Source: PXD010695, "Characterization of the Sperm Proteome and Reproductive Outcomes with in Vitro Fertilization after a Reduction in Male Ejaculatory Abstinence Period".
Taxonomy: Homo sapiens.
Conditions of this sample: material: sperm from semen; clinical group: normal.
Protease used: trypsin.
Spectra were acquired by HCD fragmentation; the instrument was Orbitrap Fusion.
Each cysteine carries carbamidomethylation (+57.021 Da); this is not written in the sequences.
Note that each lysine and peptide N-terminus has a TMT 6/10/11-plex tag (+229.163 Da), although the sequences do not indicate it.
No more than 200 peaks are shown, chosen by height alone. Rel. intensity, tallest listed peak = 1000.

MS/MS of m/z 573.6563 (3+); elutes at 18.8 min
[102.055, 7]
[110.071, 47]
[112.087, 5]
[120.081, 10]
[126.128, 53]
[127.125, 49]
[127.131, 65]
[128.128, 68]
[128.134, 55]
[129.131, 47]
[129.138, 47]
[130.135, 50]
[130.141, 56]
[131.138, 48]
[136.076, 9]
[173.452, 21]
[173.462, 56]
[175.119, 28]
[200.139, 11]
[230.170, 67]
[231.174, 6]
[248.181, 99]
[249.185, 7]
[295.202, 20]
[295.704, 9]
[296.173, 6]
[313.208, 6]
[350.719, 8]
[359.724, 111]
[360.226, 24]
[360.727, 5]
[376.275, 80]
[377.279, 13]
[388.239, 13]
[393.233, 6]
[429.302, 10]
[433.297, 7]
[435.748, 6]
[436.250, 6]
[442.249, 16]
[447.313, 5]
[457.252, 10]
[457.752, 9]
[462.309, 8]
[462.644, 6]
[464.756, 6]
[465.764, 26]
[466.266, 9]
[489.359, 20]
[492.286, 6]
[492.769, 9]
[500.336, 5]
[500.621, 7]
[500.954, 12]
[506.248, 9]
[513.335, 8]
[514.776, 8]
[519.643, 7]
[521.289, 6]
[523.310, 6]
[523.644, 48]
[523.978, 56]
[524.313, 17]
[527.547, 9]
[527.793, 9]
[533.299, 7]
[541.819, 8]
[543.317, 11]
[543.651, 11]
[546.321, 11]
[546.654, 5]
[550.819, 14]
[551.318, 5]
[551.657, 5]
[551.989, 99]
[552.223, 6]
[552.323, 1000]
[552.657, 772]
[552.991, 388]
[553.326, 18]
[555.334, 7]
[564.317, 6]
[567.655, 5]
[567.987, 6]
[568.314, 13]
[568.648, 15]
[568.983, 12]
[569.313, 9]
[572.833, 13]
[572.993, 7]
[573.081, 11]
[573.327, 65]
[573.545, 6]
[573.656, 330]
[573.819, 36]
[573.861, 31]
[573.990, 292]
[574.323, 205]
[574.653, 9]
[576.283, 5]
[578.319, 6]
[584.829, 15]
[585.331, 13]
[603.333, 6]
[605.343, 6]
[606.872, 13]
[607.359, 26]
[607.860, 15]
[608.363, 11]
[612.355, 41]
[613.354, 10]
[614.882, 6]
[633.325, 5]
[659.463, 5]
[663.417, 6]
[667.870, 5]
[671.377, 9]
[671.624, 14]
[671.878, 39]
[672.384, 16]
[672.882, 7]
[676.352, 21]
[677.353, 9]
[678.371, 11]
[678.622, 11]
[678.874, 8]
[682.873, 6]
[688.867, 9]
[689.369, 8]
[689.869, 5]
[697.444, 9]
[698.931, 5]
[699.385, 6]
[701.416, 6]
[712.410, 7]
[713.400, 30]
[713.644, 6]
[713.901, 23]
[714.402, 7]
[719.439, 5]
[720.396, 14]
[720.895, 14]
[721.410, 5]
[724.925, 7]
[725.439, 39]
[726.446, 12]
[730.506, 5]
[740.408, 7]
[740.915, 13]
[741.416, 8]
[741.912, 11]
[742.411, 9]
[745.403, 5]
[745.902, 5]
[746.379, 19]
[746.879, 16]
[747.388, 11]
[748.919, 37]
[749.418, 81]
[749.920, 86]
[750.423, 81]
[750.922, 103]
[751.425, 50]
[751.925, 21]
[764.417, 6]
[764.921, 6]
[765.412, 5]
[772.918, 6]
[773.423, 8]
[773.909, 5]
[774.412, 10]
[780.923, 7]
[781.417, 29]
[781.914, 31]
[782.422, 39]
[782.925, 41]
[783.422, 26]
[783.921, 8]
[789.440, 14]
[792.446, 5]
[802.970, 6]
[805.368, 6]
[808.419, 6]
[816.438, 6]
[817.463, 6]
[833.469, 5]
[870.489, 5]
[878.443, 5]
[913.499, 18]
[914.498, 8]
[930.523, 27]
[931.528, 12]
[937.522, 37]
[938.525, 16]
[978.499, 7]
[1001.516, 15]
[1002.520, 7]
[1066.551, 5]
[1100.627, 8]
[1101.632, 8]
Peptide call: M(+15.99)EIGLPDEKGR
Probability correct: 90%
Not ruled out: n/a
Formula: C68[13C]8H129N17[15N]2O23S | Monoisotopic mass: 1717.9439 Da | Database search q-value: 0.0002 | Species: Homo sapiens | Neutral mass: 1717.947 Da | Order not shown by the fragments: K9-G10
Ions assigned:
mz,ion
102.055,imm. E
112.087,imm. R-NH3
126.128,reporter
127.125,reporter
127.131,reporter
128.128,reporter
128.134,reporter
129.131,reporter
129.138,reporter
130.135,reporter
130.141,reporter
131.138,reporter
175.119,y1
230.170,intact tag
231.174,intact tag iso1
295.202,y3++
295.704,y3++ iso1
350.719,y4-H2O++
359.724,y4++
360.226,y4++ iso1
360.727,y4++ iso2
442.249,b2-CH4SO
457.252,y6-NH3++
457.752,y6-NH3++ iso1
465.764,y6++
466.266,y6++ iso1
506.248,b2
541.819,y8-H2O++
550.819,y8++
551.318,y8++ iso1
552.323,precursor-CH4SO+++
552.657,precursor-CH4SO+++ iso1
552.991,precursor-CH4SO+++ iso2
553.326,precursor-CH4SO+++ iso3
555.334,b3-CH4SO
567.655,precursor-H2O+++
567.987,precursor-H2O+++ iso1
573.656,precursor+++
573.990,precursor+++ iso1
574.323,precursor+++ iso2
574.653,precursor+++ iso3
607.359,y9++
607.860,y9++ iso1
608.363,y9++ iso2
612.355,b4-CH4SO
613.354,b4-CH4SO iso1
671.878,y10++
672.384,y10++ iso1
672.882,y10++ iso2
676.352,b4
677.353,b4 iso1
701.416,y4-NH3
725.439,b5-CH4SO
726.446,b5-CH4SO iso1
764.417,b10-NH3++
764.921,b10-NH3++ iso1
772.918,b10++
773.423,b10++ iso1
789.440,b5
816.438,y5-NH3
833.469,y5
913.499,y6-NH3
914.498,y6-NH3 iso1
930.523,y6
931.528,y6 iso1
937.522,b7-CH4SO
938.525,b7-CH4SO iso1
1001.516,b7
1002.520,b7 iso1
1100.627,y8
1101.632,y8 iso1